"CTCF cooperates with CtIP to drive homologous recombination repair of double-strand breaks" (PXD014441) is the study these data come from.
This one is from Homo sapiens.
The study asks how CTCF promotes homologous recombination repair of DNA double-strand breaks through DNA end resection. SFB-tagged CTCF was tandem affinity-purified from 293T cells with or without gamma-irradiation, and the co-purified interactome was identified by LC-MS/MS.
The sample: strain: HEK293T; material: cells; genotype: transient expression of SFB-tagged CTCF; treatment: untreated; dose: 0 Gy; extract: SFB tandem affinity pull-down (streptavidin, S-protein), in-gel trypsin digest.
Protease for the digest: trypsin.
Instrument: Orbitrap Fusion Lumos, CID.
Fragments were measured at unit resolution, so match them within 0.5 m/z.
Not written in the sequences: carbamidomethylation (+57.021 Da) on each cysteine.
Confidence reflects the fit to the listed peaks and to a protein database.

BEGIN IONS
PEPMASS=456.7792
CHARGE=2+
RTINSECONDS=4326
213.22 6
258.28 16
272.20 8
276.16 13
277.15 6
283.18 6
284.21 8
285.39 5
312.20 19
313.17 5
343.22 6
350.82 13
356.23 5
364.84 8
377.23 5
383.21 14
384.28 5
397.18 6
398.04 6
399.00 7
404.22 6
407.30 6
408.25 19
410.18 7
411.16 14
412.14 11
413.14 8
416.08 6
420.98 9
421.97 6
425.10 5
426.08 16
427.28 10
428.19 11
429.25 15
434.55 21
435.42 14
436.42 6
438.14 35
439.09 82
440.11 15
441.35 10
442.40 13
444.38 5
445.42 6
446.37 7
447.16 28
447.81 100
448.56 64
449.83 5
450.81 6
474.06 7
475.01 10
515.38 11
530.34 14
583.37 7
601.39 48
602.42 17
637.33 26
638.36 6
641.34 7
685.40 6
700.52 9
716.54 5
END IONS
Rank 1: [+27.9949]-ALVATPGKK (prob. 0.85)
PTMs: formylation on the N-terminus | Formula: C41H73N11O12 | Calculated mass: 911.5440 Da | Explained intensity: 32% | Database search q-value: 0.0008 | Observed mass: 911.544 Da
Peaks accounted for: 213.22 b2; 284.21 a3; 312.20 b3; 350.82 y7++; 383.21 b4; 384.28 b4 isotope; 407.30 y8++; 429.25 y4; 447.81 p-H2O++; 530.34 y5; 583.37 y6-H2O; 601.39 y6; 602.42 y6 isotope; 638.36 b7; 700.52 y7